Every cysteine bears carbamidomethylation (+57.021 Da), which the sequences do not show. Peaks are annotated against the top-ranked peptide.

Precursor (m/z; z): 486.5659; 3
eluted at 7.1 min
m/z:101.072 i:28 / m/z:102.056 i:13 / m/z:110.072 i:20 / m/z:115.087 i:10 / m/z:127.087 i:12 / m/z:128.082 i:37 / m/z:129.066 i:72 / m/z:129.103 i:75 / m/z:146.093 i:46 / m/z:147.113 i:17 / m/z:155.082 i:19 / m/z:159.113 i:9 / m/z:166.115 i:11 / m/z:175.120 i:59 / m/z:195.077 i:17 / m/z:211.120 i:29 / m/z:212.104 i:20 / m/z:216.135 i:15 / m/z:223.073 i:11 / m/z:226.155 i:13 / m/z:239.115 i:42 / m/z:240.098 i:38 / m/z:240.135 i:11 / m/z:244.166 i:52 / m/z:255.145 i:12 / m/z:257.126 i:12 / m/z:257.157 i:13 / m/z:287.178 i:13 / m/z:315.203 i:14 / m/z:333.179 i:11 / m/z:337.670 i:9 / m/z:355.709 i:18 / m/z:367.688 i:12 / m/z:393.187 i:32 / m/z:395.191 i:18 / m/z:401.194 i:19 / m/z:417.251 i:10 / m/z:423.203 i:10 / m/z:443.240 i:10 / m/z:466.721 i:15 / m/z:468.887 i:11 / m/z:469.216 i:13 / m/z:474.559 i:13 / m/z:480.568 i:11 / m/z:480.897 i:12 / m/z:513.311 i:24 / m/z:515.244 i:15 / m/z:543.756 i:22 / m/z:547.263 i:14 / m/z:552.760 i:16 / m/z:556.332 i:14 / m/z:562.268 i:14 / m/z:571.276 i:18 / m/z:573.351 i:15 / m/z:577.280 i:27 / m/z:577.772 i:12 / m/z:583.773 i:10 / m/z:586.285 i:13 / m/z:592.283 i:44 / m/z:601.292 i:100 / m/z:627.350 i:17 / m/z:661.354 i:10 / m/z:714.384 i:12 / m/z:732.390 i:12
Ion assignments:
175.120 y1 +R
166.115 y2 2+ +R
573.351 y4 +IE
287.178 y4 2+
355.709 y5 2+ +H
552.760 y9 2+
601.292 y10 2+ +P
401.194 y10 3+
257.126 b2 +QQ
443.240 y3-NH3
423.203 y6-H2O 2+
466.721 y7-H2O 2+
515.244 y8-H2O 2+
543.756 y9-H2O 2+
592.283 y10-H2O 2+
239.115 b2-H2O
240.098 b2-NH3
393.187 b4-H2O
577.280 b6-H2O
101.072 a1
480.568 prec-H2O 3+
480.897 prec-NH3 3+
127.087 int PG-CO
155.082 int PG
102.056 E immonium
110.072 H immonium
Best candidate: QQPGPSEHIERR plus an aluminium ion in place of three protons (+23.958 Da), site not determined
Confidence: fairly confident, 90%
Protein: Vasodilator-stimulated phosphoprotein (VASP, P50552)
Measured neutral mass: 1456.676 Da

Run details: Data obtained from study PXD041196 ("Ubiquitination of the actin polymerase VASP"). Sample: Homo sapiens. Sample conditions: strain: HEK293; material: immunoprecipitated Myc-VASP gel band; genotype: overexpression of Myc-tagged human VASP; treatment: MG-132; dose: 10 µM; time: 1 h; extract: Myc immunoprecipitation. The proteins were cleaved with trypsin. Note that the data were acquired on Q Exactive HF with HCD fragmentation.